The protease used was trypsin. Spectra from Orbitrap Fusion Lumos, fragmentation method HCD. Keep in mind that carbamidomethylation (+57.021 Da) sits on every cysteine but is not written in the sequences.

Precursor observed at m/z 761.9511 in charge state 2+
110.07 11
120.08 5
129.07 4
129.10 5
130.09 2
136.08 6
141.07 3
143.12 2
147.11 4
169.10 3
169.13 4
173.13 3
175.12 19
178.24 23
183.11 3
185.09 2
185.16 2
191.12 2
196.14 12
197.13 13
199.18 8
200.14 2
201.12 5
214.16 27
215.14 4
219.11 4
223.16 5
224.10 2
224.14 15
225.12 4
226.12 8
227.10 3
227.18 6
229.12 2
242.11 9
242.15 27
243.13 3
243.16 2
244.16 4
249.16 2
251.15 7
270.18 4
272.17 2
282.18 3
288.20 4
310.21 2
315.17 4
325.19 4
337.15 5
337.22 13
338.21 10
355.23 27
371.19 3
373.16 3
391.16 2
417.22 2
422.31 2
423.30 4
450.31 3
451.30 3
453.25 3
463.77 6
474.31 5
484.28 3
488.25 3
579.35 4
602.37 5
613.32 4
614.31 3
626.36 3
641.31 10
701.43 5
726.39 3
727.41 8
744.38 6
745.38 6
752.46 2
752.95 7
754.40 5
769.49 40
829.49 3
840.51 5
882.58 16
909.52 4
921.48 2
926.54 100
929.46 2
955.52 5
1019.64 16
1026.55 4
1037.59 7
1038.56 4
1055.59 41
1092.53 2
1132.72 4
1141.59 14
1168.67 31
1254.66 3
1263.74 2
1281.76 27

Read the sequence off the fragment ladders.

Precursor (2+) at m/z 761.9511: neutral mass 1521.888 Da.

In the y series, reading runs from the C-terminus and begins at water plus a proton (19.018):
y1 175.12: +156.10 = R
y2 288.20: +113.08 = L/I
y4 474.31: +186.11 = perhaps S + V (order unknown)
y5 602.37: +128.06 = Q
y6 701.43: +99.06 = V
y7 829.49: +128.06 = Q
y8 926.54: +97.05 = P
y9 1055.59: +129.05 = E
y10 1168.67: +113.08 = L/I
y11 1281.76: +113.09 = L/I
MH+ exceeds the last y ion by 241.13, corresponding to perhaps L/I + Q (order unknown)

The b ions, taken from the N-terminus, build up from a proton (1.007):
b2 242.15: +241.14 = perhaps L/I + Q (order unknown)
b3 355.23: +113.08 = L/I

These steps get as far as [241.14 Da]LLEPQVQ[186.11 Da]LR, leaving the gaps open. Leu and Ile weigh the same, so both are written L.

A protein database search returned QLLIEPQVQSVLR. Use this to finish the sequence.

241.14 Da is QL, whose residues add up to 241.143.
186.11 Da is SV, whose residues add up to 186.100.
Calculated mass 1521.888 Da; observed 1521.888 Da.

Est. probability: 99%
Explained peaks:
* 175.12 = y1
* 288.20 = y2
* 474.31 = y4
* 602.37 = y5
* 701.43 = y6
* 829.49 = y7
* 926.54 = y8
* 463.77 = y8 2+
* 1055.59 = y9
* 1168.67 = y10
* 1281.76 = y11
* 242.15 = b2
* 355.23 = b3
* 909.52 = y8-NH3
* 1038.56 = y9-NH3
* 1263.74 = y11-H2O
* 224.14 = b2-H2O
* 225.12 = b2-NH3
* 337.22 = b3-H2O
* 338.21 = b3-NH3
* 450.31 = b4-H2O
* 451.30 = b4-NH3
* 579.35 = b5-H2O
* 214.16 = a2
* 752.95 = parent-H2O 2+
* 199.18 = int LL-CO
* 215.14 = int IE-CO
* 226.12 = int PQ
* 227.10 = int EP
* 227.18 = int LL
* 243.13 = int IE
* 315.17 = int VQS
* 325.19 = int PQV
* 453.25 = int PQVQ